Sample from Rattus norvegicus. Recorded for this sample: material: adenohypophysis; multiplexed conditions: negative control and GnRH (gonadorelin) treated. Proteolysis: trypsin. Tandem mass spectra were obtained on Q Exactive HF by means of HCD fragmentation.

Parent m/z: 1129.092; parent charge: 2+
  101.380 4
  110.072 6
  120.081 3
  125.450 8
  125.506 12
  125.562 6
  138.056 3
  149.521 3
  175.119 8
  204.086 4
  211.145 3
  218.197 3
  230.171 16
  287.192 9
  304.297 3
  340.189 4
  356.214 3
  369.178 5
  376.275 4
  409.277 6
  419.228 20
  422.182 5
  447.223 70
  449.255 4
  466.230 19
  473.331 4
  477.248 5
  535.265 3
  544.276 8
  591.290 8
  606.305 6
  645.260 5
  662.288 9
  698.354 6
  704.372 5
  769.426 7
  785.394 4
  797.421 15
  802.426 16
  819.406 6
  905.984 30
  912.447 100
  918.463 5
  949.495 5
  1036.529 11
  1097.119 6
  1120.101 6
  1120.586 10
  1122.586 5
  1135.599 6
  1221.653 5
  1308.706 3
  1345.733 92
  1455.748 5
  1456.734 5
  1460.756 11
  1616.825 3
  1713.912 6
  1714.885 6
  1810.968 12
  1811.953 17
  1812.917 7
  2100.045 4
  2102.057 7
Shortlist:
- [+229.1629]-GC[+57.0215]PPGVDPIVSFPVALSC[+57.0215]R, 99%
Mods: a TMT 6/10/11-plex tag on the N-terminus, carbamidomethylation on C2 and carbamidomethylation on C18 | Theoretical neutral mass: 2256.1598 Da | Cleavages seen: 14 of 18 | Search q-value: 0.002 | Neutral mass: 2256.169 Da | Termini: one end was not made by the enzyme | Order taken from the database: P4-G5, P8-I9, P13-V14, S17-C18
Fragment matches: 120.081 immonium F | 175.119 y1 | 211.145 int. PI | 230.171 intact tag | 287.192 b1 | 369.178 int. PGVD | 419.228 a2 | 422.182 y3 | 447.223 b2 | 466.230 int. PPGVD | 535.265 y4 | 544.276 b3 | 606.305 y5 | 698.354 b5 | 769.426 a6 | 785.394 y7-NH3 | 797.421 b6 | 802.426 y7 | 905.984 y17^2+ | 912.447 b7 | 949.495 y8 | 1036.529 y9 | 1120.586 precursor-NH3^2+ | 1122.586 b9 | 1135.599 y10 | 1221.653 b10 | 1345.733 y12 | 1455.748 b12 | 1460.756 y13 | 1713.912 y16 | 1810.968 y17